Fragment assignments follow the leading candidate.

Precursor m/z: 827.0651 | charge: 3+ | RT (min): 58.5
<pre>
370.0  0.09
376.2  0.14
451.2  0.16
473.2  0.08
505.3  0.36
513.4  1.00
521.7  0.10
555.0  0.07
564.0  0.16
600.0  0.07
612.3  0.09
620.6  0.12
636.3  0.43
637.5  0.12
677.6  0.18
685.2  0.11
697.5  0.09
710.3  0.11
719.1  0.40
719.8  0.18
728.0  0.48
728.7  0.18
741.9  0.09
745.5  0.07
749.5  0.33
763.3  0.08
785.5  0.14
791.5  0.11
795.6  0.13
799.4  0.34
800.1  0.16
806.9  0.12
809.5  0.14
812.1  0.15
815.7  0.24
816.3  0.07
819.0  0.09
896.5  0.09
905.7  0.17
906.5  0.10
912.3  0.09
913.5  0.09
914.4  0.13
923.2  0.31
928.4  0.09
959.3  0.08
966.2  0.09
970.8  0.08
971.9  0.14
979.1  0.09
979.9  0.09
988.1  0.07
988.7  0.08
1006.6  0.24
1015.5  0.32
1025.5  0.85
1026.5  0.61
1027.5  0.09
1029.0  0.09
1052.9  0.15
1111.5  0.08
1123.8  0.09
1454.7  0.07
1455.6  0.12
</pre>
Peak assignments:
y1+	376.2
y2+	505.3
y3+	636.3
y4+	799.4
y5+	928.4
y6+	1025.5
y6++	513.4
y7++	564.0
y9++	685.2
y10++	741.9
y13++	923.2
b4+	451.2
b7+	749.5
b8+	896.5
b10+	1111.5
b12++	677.6
b13+	1454.7
b13++	728.0
b17++	988.1
b18++	1052.9
b17-H2O++	979.1
y3+ isotope	637.5
y6+ isotope	1026.5
Call: LHISPSNM[+15.9949]TNQNTPEYMEK[+229.1629] - 0.99
Mods: oxidation on M8 and a TMT 6/10/11-plex tag on K19 | Chemical formula: C102[13C]4H168N27[15N]O36S2 | Mass error: +0.5 ppm | Matched intensity: 55% | Backbone bonds with an ion: 13 of 18 | Protein match: Histone deacetylase 2 (HDAC2, Q92769) | Protein positions: 344-362 | Protein's organism: Homo sapiens | Residues whose order the peaks leave open: L1-S4, P5-S6, Q11-N12

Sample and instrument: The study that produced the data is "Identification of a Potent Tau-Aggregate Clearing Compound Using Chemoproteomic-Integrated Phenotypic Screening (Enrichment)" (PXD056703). Source organism: Homo sapiens. The sample: strain: SH-SY5Y; material: cell lysate; extract: streptavidin enrichment of probe-labelled proteins. Cleavage enzyme: trypsin. Spectra were acquired by CID fragmentation; the instrument was Orbitrap Fusion Lumos. Expect fragment mass errors of up to 0.5 m/z.